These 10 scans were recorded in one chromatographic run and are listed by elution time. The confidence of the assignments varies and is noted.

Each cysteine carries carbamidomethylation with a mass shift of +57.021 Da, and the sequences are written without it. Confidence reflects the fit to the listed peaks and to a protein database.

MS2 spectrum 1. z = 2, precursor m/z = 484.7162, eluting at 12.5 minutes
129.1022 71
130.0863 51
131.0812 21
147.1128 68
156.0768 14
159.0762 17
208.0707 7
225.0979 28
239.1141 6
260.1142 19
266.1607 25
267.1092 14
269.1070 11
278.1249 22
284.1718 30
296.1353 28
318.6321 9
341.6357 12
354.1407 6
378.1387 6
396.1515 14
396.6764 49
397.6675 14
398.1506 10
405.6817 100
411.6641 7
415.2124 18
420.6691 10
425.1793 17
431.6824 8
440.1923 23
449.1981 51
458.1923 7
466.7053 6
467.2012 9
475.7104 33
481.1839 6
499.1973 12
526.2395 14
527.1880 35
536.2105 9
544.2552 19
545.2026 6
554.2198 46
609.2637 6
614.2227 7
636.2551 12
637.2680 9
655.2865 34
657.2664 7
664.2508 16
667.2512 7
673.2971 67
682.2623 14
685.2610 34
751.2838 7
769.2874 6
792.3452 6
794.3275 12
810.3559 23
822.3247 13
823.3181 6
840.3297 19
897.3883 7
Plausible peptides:
1) ASHEEMHK, probability 0.99
Ions assigned:
129.1022 71 y1-H2O+
130.0863 51 y1-NH3+
131.0812 21 a2+
147.1128 68 y1+
156.0768 14 unknown
159.0762 17 b2+
208.0707 7 unknown
225.0979 28 internal SH
239.1141 6 internal HE-CO
260.1142 19 unknown
266.1607 25 y2-H2O+
267.1092 14 internal HE
269.1070 11 internal MH
278.1249 22 b3-H2O+
284.1718 30 y2+
296.1353 28 b3+
318.6321 9 unknown
341.6357 12 unknown
354.1407 6 internal SHE
378.1387 6 internal HEE-H2O
396.1515 14 internal HEE
396.6764 49 y6-H2O++
397.6675 14 unknown
398.1506 10 internal EMH
405.6817 100 y6++
411.6641 7 b7++
415.2124 18 y3+
420.6691 10 unknown
425.1793 17 b4+
431.6824 8 unknown
440.1923 23 y7-H2O++
449.1981 51 y7++
458.1923 7 unknown
466.7053 6 unknown
467.2012 9 unknown
475.7104 33 p-H2O++
481.1839 6 unknown
499.1973 12 unknown
526.2395 14 y4-H2O+
527.1880 35 internal HEEM
536.2105 9 b5-H2O+
544.2552 19 y4+
545.2026 6 unknown
554.2198 46 b5+
609.2637 6 unknown
614.2227 7 unknown
636.2551 12 unknown
637.2680 9 unknown
655.2865 34 y5-H2O+
657.2664 7 a6+
664.2508 16 unknown
667.2512 7 b6-H2O+
673.2971 67 y5+
682.2623 14 unknown
685.2610 34 b6+
751.2838 7 unknown
769.2874 6 unknown
792.3452 6 y6-H2O+
794.3275 12 a7+
810.3559 23 y6+
822.3247 13 b7+
823.3181 6 unknown
840.3297 19 unknown
897.3883 7 y7+

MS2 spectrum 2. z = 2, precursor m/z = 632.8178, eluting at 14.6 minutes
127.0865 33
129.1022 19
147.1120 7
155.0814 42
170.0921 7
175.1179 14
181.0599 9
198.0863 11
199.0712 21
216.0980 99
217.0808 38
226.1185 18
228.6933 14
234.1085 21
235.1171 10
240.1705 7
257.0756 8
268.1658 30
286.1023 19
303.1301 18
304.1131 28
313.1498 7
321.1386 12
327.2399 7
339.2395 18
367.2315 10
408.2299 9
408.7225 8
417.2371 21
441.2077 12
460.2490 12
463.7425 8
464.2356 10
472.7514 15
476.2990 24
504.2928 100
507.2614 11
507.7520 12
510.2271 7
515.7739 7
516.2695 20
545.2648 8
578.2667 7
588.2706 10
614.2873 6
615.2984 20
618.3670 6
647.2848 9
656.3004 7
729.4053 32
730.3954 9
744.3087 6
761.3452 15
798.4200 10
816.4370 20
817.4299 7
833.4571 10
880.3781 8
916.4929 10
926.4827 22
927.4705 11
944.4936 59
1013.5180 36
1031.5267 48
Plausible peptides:
1) GPLVHPQSQSQS, probability 0.99
Ions assigned:
127.0865 33 a2+
129.1022 19 unknown
147.1120 7 unknown
155.0814 42 b2+
170.0921 7 unknown
175.1179 14 unknown
181.0599 9 unknown
198.0863 11 unknown
199.0712 21 unknown
216.0980 99 y2-H2O+
217.0808 38 y2-NH3+
226.1185 18 internal PQ
228.6933 14 unknown
234.1085 21 y2+
235.1171 10 internal HP
240.1705 7 a3+
257.0756 8 unknown
268.1658 30 b3+
286.1023 19 unknown
303.1301 18 y3-H2O+
304.1131 28 y3-NH3+
313.1498 7 internal PQS
321.1386 12 y3+
327.2399 7 unknown
339.2395 18 a4+
367.2315 10 b4+
408.2299 9 unknown
408.7225 8 b8++
417.2371 21 unknown
441.2077 12 internal PQSQ
460.2490 12 unknown
463.7425 8 b9-H2O++
464.2356 10 b9-NH3++
472.7514 15 b9++
476.2990 24 a5+
504.2928 100 b5+
507.2614 11 b10-H2O++
507.7520 12 b10-NH3++
510.2271 7 unknown
515.7739 7 unknown
516.2695 20 b10++
545.2648 8 unknown
578.2667 7 unknown
588.2706 10 unknown
614.2873 6 unknown
615.2984 20 unknown
618.3670 6 unknown
647.2848 9 unknown
656.3004 7 internal PQSQSQ
729.4053 32 b7+
730.3954 9 unknown
744.3087 6 unknown
761.3452 15 y7+
798.4200 10 b8-H2O+
816.4370 20 b8+
817.4299 7 unknown
833.4571 10 unknown
880.3781 8 unknown
916.4929 10 unknown
926.4827 22 b9-H2O+
927.4705 11 b9-NH3+
944.4936 59 b9+
1013.5180 36 b10-H2O+
1031.5267 48 b10+

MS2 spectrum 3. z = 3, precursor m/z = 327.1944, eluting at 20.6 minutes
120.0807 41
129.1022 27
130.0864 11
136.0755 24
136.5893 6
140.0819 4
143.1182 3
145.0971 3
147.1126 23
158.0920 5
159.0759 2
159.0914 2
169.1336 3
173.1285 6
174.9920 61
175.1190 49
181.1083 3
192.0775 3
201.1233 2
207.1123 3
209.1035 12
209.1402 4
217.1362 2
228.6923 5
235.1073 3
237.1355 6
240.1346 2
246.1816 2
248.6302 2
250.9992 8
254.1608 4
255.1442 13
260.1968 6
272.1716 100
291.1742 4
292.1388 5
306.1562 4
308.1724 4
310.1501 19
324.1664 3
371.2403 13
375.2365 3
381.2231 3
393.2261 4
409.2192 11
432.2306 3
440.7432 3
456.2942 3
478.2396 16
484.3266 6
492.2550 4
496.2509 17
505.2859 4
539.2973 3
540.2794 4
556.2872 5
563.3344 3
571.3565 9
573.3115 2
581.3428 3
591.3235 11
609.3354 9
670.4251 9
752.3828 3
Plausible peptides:
1) TAHVSLVPR, probability 0.99
Ions assigned:
120.0807 41 unknown
129.1022 27 unknown
130.0864 11 unknown
136.0755 24 unknown
136.5893 6 y2++
140.0819 4 unknown
143.1182 3 unknown
145.0971 3 a2+
147.1126 23 unknown
158.0920 5 y1-NH3+
159.0759 2 unknown
159.0914 2 unknown
169.1336 3 unknown
173.1285 6 internal SL-CO
174.9920 61 unknown
175.1190 49 y1+
181.1083 3 internal AH-CO
192.0775 3 unknown
201.1233 2 internal SL
207.1123 3 unknown
209.1035 12 internal AH
209.1402 4 internal HV-CO
217.1362 2 unknown
228.6923 5 unknown
235.1073 3 unknown
237.1355 6 internal HV
240.1346 2 unknown
246.1816 2 unknown
248.6302 2 b5++
250.9992 8 unknown
254.1608 4 y2-H2O+
255.1442 13 y2-NH3+
260.1968 6 unknown
272.1716 100 y2+
291.1742 4 unknown
292.1388 5 b3-H2O+
306.1562 4 internal HVS-H2O
308.1724 4 internal AHV
310.1501 19 b3+
324.1664 3 internal HVS
371.2403 13 y3+
375.2365 3 unknown
381.2231 3 a4+
393.2261 4 unknown
409.2192 11 b4+
432.2306 3 unknown
440.7432 3 unknown
456.2942 3 unknown
478.2396 16 b5-H2O+
484.3266 6 y4+
492.2550 4 unknown
496.2509 17 b5+
505.2859 4 unknown
539.2973 3 unknown
540.2794 4 unknown
556.2872 5 unknown
563.3344 3 unknown
571.3565 9 y5+
573.3115 2 unknown
581.3428 3 a6+
591.3235 11 b6-H2O+
609.3354 9 b6+
670.4251 9 y6+
752.3828 3 unknown

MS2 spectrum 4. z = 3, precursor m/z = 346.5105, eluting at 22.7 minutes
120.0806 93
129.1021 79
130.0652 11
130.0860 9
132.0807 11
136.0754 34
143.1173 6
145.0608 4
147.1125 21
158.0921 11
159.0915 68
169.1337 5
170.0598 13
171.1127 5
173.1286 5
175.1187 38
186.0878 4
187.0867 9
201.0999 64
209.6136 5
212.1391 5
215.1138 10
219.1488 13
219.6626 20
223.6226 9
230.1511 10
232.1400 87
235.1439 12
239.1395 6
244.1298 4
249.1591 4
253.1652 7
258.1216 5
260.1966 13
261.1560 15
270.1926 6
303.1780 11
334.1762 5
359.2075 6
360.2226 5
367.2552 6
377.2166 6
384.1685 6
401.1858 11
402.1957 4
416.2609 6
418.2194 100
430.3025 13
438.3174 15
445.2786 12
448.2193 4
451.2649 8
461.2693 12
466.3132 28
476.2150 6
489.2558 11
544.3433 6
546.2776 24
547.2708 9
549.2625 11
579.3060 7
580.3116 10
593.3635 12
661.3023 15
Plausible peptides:
1) TKFN[Deamidated]GAWGR, probability 0.98
Ions assigned:
120.0806 93 imm. F
129.1021 79 unknown
130.0652 11 unknown
130.0860 9 unknown
132.0807 11 unknown
136.0754 34 unknown
143.1173 6 unknown
145.0608 4 unknown
147.1125 21 unknown
158.0921 11 y1-NH3+
159.0915 68 imm. W
169.1337 5 unknown
170.0598 13 unknown
171.1127 5 unknown
173.1286 5 unknown
175.1187 38 y1+
186.0878 4 unknown
187.0867 9 unknown
201.0999 64 y3-NH3++
209.6136 5 y3++
212.1391 5 b2-H2O+
215.1138 10 y2-NH3+
219.1488 13 unknown
219.6626 20 unknown
223.6226 9 unknown
230.1511 10 b2+
232.1400 87 y2+
235.1439 12 unknown
239.1395 6 unknown
244.1298 4 unknown
249.1591 4 unknown
253.1652 7 unknown
258.1216 5 internal AW
260.1966 13 unknown
261.1560 15 unknown
270.1926 6 unknown
303.1780 11 unknown
334.1762 5 unknown
359.2075 6 b3-H2O+
360.2226 5 unknown
367.2552 6 unknown
377.2166 6 b3+
384.1685 6 unknown
401.1858 11 unknown
402.1957 4 unknown
416.2609 6 unknown
418.2194 100 y3+
430.3025 13 unknown
438.3174 15 unknown
445.2786 12 unknown
448.2193 4 internal KFN[Deamidated]G
451.2649 8 unknown
461.2693 12 unknown
466.3132 28 unknown
476.2150 6 unknown
489.2558 11 y4+
544.3433 6 unknown
546.2776 24 y5+
547.2708 9 unknown
549.2625 11 b5+
579.3060 7 unknown
580.3116 10 unknown
593.3635 12 unknown
661.3023 15 y6+

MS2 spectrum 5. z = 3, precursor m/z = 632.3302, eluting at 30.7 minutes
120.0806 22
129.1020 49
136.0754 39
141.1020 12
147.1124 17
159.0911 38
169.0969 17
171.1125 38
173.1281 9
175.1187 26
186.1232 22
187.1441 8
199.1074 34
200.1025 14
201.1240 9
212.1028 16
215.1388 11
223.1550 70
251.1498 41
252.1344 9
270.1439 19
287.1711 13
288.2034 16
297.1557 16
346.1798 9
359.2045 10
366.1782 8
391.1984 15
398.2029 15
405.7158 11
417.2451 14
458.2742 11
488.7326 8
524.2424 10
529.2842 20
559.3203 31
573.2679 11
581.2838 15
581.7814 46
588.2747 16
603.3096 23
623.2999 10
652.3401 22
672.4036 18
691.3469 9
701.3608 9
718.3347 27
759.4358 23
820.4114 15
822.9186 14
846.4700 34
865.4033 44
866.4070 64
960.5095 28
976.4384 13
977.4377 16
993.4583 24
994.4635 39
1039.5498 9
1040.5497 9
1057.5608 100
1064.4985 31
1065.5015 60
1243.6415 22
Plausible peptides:
1) HID[Methyl]SGKWPNSSLTVSPR, probability 0.60
2) HIDSGK[Methyl]WPNSSLTVSPR, probability 0.20
The peaks do not settle the modification site.
Ions assigned (best match):
120.0806 22 unknown
129.1020 49 unknown
136.0754 39 unknown
141.1020 12 unknown
147.1124 17 unknown
159.0911 38 imm. W
169.0969 17 unknown
171.1125 38 unknown
173.1281 9 unknown
175.1187 26 y1+
186.1232 22 unknown
187.1441 8 unknown
199.1074 34 unknown
200.1025 14 unknown
201.1240 9 unknown
212.1028 16 unknown
215.1388 11 unknown
223.1550 70 a2+
251.1498 41 b2+
252.1344 9 unknown
270.1439 19 unknown
287.1711 13 unknown
288.2034 16 unknown
297.1557 16 unknown
346.1798 9 unknown
359.2045 10 y3+
366.1782 8 unknown
391.1984 15 unknown
398.2029 15 unknown
405.7158 11 unknown
417.2451 14 unknown
458.2742 11 y4+
488.7326 8 unknown
524.2424 10 b5+
529.2842 20 y10++
559.3203 31 y5+
573.2679 11 unknown
581.2838 15 unknown
581.7814 46 unknown
588.2747 16 unknown
603.3096 23 unknown
623.2999 10 unknown
652.3401 22 b6+
672.4036 18 y6+
691.3469 9 unknown
701.3608 9 unknown
718.3347 27 unknown
759.4358 23 y7+
820.4114 15 b7-H2O+
822.9186 14 y15++
846.4700 34 y8+
865.4033 44 unknown
866.4070 64 unknown
960.5095 28 y9+
976.4384 13 unknown
977.4377 16 unknown
993.4583 24 unknown
994.4635 39 unknown
1039.5498 9 y10-H2O+
1040.5497 9 y10-H2O+ isotope
1057.5608 100 y10+
1064.4985 31 unknown
1065.5015 60 unknown
1243.6415 22 y11+

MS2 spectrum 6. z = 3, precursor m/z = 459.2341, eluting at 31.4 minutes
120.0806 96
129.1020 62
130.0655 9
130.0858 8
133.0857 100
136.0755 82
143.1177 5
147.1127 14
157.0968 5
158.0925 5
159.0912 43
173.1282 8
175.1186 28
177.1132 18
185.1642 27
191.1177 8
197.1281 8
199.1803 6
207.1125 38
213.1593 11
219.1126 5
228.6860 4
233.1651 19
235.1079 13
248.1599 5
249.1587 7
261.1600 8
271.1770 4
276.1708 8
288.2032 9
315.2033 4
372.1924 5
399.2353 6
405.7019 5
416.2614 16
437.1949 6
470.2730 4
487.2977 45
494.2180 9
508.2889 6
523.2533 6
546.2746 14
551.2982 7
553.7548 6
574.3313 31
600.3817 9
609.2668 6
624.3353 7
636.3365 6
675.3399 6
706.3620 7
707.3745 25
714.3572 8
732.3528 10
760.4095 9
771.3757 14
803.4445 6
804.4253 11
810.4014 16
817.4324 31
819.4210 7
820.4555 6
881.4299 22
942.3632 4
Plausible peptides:
1) AYLFAGQ[Deamidated]YDKAK, probability 0.70
Ions assigned:
120.0806 96 imm. F
129.1020 62 y1-H2O+
130.0655 9 unknown
130.0858 8 y1-NH3+
133.0857 100 unknown
136.0755 82 imm. Y
143.1177 5 unknown
147.1127 14 y1+
157.0968 5 unknown
158.0925 5 unknown
159.0912 43 unknown
173.1282 8 unknown
175.1186 28 unknown
177.1132 18 unknown
185.1642 27 unknown
191.1177 8 unknown
197.1281 8 unknown
199.1803 6 unknown
207.1125 38 a2+
213.1593 11 unknown
219.1126 5 unknown
228.6860 4 unknown
233.1651 19 unknown
235.1079 13 b2+
248.1599 5 unknown
249.1587 7 unknown
261.1600 8 unknown
271.1770 4 unknown
276.1708 8 unknown
288.2032 9 unknown
315.2033 4 unknown
372.1924 5 unknown
399.2353 6 unknown
405.7019 5 y7++
416.2614 16 unknown
437.1949 6 unknown
470.2730 4 unknown
487.2977 45 unknown
494.2180 9 unknown
508.2889 6 unknown
523.2533 6 unknown
546.2746 14 unknown
551.2982 7 unknown
553.7548 6 unknown
574.3313 31 unknown
600.3817 9 unknown
609.2668 6 unknown
624.3353 7 y5+
636.3365 6 unknown
675.3399 6 unknown
706.3620 7 unknown
707.3745 25 unknown
714.3572 8 unknown
732.3528 10 unknown
760.4095 9 unknown
771.3757 14 unknown
803.4445 6 unknown
804.4253 11 unknown
810.4014 16 y7+
817.4324 31 unknown
819.4210 7 unknown
820.4555 6 unknown
881.4299 22 y8+
942.3632 4 unknown

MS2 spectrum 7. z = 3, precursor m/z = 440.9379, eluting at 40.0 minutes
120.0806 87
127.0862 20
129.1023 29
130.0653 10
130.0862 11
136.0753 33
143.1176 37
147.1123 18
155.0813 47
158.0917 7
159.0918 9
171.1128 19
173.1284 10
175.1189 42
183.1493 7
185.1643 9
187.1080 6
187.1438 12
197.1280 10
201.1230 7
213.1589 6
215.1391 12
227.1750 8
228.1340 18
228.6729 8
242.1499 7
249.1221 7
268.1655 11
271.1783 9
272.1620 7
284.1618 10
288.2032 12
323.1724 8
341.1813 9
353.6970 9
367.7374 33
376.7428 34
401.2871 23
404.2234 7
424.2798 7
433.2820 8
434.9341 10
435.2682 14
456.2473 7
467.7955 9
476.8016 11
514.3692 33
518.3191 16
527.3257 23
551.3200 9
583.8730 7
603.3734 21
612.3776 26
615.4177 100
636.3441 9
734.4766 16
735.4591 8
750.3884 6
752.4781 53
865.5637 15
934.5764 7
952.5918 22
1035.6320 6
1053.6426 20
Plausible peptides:
1) PGLTSLHTLLLR, probability 0.99
Ions assigned:
120.0806 87 unknown
127.0862 20 a2+
129.1023 29 unknown
130.0653 10 unknown
130.0862 11 unknown
136.0753 33 unknown
143.1176 37 internal GL-CO
147.1123 18 unknown
155.0813 47 b2+
158.0917 7 y1-NH3+
159.0918 9 unknown
171.1128 19 internal GL
173.1284 10 internal SL-CO
175.1189 42 y1+
183.1493 7 unknown
185.1643 9 unknown
187.1080 6 unknown
187.1438 12 internal LT-CO
197.1280 10 internal LT-H2O
201.1230 7 internal SL
213.1589 6 unknown
215.1391 12 internal LT
227.1750 8 internal LL
228.1340 18 unknown
228.6729 8 unknown
242.1499 7 unknown
249.1221 7 unknown
268.1655 11 b3+
271.1783 9 y2-NH3+
272.1620 7 internal GLT
284.1618 10 unknown
288.2032 12 y2+
323.1724 8 unknown
341.1813 9 unknown
353.6970 9 b7++
367.7374 33 y6-H2O++
376.7428 34 y6++
401.2871 23 y3+
404.2234 7 b8++
424.2798 7 y7-H2O++
433.2820 8 y7++
434.9341 10 p-H2O+++
435.2682 14 p-NH3+++
456.2473 7 b5+
467.7955 9 y8-H2O++
476.8016 11 y8++
514.3692 33 y4+
518.3191 16 y9-H2O++
527.3257 23 y9++
551.3200 9 b6-H2O+
583.8730 7 y10++
603.3734 21 y11-H2O++
612.3776 26 y11++
615.4177 100 y5+
636.3441 9 unknown
734.4766 16 y6-H2O+
735.4591 8 y6-NH3+
750.3884 6 unknown
752.4781 53 y6+
865.5637 15 y7+
934.5764 7 y8-H2O+
952.5918 22 y8+
1035.6320 6 y9-H2O+
1053.6426 20 y9+

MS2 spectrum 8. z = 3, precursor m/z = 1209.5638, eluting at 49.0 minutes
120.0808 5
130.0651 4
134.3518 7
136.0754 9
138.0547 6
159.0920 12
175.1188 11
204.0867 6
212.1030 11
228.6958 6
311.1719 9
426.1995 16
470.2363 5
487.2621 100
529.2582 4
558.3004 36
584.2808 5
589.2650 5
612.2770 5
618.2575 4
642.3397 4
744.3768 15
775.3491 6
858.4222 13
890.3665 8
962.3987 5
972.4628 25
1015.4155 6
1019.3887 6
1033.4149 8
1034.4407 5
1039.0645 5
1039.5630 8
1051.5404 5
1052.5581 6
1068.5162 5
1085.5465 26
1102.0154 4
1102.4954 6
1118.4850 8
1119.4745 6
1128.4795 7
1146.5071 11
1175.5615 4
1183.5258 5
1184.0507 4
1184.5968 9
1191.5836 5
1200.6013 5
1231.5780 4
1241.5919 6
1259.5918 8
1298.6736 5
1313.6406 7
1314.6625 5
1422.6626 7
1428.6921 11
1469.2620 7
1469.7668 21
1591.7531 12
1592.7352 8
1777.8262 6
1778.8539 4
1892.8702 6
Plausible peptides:
1) SCAGELTGADALLYPNVDWYDEVLNNWAPSQR picked at isotope +2, probability 0.99
Ions assigned:
120.0808 5 unknown
130.0651 4 unknown
134.3518 7 unknown
136.0754 9 imm. Y
138.0547 6 unknown
159.0920 12 imm. W
175.1188 11 y1+
204.0867 6 unknown
212.1030 11 internal PN
228.6958 6 unknown
311.1719 9 internal PNV
426.1995 16 internal PNVD
470.2363 5 y4-NH3+
487.2621 100 y4+
529.2582 4 unknown
558.3004 36 y5+
584.2808 5 unknown
589.2650 5 unknown
612.2770 5 internal PNVDW
618.2575 4 b6+
642.3397 4 unknown
744.3768 15 y6+
775.3491 6 unknown
858.4222 13 y7+
890.3665 8 unknown
962.3987 5 b10+
972.4628 25 y8+
1015.4155 6 b11-H2O+
1019.3887 6 unknown
1033.4149 8 b11+
1034.4407 5 unknown
1039.0645 5 unknown
1039.5630 8 unknown
1051.5404 5 unknown
1052.5581 6 unknown
1068.5162 5 y9-NH3+
1085.5465 26 y9+
1102.0154 4 y18++
1102.4954 6 unknown
1118.4850 8 unknown
1119.4745 6 unknown
1128.4795 7 unknown
1146.5071 11 b12+
1175.5615 4 unknown
1183.5258 5 unknown
1184.0507 4 unknown
1184.5968 9 unknown
1191.5836 5 unknown
1200.6013 5 unknown
1231.5780 4 y20-NH3++
1241.5919 6 b13-H2O+
1259.5918 8 b13+
1298.6736 5 unknown
1313.6406 7 y11+
1314.6625 5 unknown
1422.6626 7 b14+
1428.6921 11 y12+
1469.2620 7 unknown
1469.7668 21 unknown
1591.7531 12 y13+
1592.7352 8 unknown
1777.8262 6 y14+
1778.8539 4 unknown
1892.8702 6 y15+

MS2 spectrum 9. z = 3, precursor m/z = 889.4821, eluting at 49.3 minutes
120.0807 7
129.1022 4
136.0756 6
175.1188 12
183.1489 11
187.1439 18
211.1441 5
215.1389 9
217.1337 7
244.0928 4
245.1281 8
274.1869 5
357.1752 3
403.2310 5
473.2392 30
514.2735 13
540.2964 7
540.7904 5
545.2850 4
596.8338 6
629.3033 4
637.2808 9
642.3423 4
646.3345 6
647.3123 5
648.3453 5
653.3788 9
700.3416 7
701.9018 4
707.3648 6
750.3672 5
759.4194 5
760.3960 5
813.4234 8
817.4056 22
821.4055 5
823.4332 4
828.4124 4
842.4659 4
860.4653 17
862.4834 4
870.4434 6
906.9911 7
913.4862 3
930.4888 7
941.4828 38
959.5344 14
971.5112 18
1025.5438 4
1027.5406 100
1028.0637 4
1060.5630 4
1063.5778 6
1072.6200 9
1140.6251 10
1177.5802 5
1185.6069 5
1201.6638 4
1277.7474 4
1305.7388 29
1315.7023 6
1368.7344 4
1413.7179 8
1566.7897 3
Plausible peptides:
1) TIMSIAGQLALSWKDQVYLDVTGR picked at isotope +1, probability 0.35
Ions assigned:
120.0807 7 unknown
129.1022 4 unknown
136.0756 6 imm. Y
175.1188 12 y1+
183.1489 11 unknown
187.1439 18 a2+
211.1441 5 unknown
215.1389 9 b2+
217.1337 7 unknown
244.0928 4 unknown
245.1281 8 unknown
274.1869 5 unknown
357.1752 3 unknown
403.2310 5 unknown
473.2392 30 unknown
514.2735 13 unknown
540.2964 7 unknown
540.7904 5 unknown
545.2850 4 unknown
596.8338 6 unknown
629.3033 4 unknown
637.2808 9 unknown
642.3423 4 unknown
646.3345 6 unknown
647.3123 5 unknown
648.3453 5 unknown
653.3788 9 unknown
700.3416 7 unknown
701.9018 4 unknown
707.3648 6 unknown
750.3672 5 unknown
759.4194 5 unknown
760.3960 5 unknown
813.4234 8 unknown
817.4056 22 unknown
821.4055 5 unknown
823.4332 4 y7+
828.4124 4 unknown
842.4659 4 unknown
860.4653 17 unknown
862.4834 4 unknown
870.4434 6 unknown
906.9911 7 unknown
913.4862 3 b17-NH3++
930.4888 7 unknown
941.4828 38 unknown
959.5344 14 unknown
971.5112 18 unknown
1025.5438 4 unknown
1027.5406 100 unknown
1028.0637 4 unknown
1060.5630 4 y19++
1063.5778 6 unknown
1072.6200 9 unknown
1140.6251 10 unknown
1177.5802 5 unknown
1185.6069 5 unknown
1201.6638 4 unknown
1277.7474 4 unknown
1305.7388 29 unknown
1315.7023 6 unknown
1368.7344 4 unknown
1413.7179 8 unknown
1566.7897 3 y13+

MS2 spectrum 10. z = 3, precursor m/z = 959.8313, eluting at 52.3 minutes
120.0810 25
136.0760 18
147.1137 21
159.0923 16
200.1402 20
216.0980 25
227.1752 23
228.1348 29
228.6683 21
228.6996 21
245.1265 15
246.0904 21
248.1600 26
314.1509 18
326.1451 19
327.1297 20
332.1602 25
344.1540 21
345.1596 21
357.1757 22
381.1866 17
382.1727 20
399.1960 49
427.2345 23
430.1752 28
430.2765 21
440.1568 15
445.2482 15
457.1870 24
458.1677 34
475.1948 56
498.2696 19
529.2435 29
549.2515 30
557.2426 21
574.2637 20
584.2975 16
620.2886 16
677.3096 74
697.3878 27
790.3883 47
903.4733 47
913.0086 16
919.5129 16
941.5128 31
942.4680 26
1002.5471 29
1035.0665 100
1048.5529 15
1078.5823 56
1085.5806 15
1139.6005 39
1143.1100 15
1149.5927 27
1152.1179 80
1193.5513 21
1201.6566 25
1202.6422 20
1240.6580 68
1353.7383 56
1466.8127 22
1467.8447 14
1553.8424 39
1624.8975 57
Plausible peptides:
1) AGTNMVFSPFSIASLLTHVLLGAGDETK picked at isotope +1, probability 0.99
Ions assigned:
120.0810 25 imm. F
136.0760 18 unknown
147.1137 21 y1+
159.0923 16 unknown
200.1402 20 unknown
216.0980 25 internal TN
227.1752 23 internal LL
228.1348 29 unknown
228.6683 21 unknown
228.6996 21 unknown
245.1265 15 internal PF
246.0904 21 internal NM
248.1600 26 y2+
314.1509 18 internal FSP-H2O
326.1451 19 b4-H2O+
327.1297 20 b4-NH3+
332.1602 25 internal FSP
344.1540 21 b4+
345.1596 21 internal NMV
357.1757 22 unknown
381.1866 17 unknown
382.1727 20 unknown
399.1960 49 unknown
427.2345 23 unknown
430.1752 28 unknown
430.2765 21 unknown
440.1568 15 unknown
445.2482 15 unknown
457.1870 24 b5-H2O+
458.1677 34 b5-NH3+
475.1948 56 b5+
498.2696 19 unknown
529.2435 29 unknown
549.2515 30 y5+
557.2426 21 b6-NH3+
574.2637 20 b6+
584.2975 16 unknown
620.2886 16 y6+
677.3096 74 y7+
697.3878 27 unknown
790.3883 47 y8+
903.4733 47 y9+
913.0086 16 y18++
919.5129 16 unknown
941.5128 31 unknown
942.4680 26 unknown
1002.5471 29 y10+
1035.0665 100 y20++
1048.5529 15 unknown
1078.5823 56 y21++
1085.5806 15 unknown
1139.6005 39 y11+
1143.1100 15 y22-H2O++
1149.5927 27 unknown
1152.1179 80 y22++
1193.5513 21 unknown
1201.6566 25 y23++
1202.6422 20 unknown
1240.6580 68 y12+
1353.7383 56 y13+
1466.8127 22 y14+
1467.8447 14 unknown
1553.8424 39 y15+
1624.8975 57 y16+

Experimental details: Digestion: trypsin. Instrument: Q Exactive HF, HCD.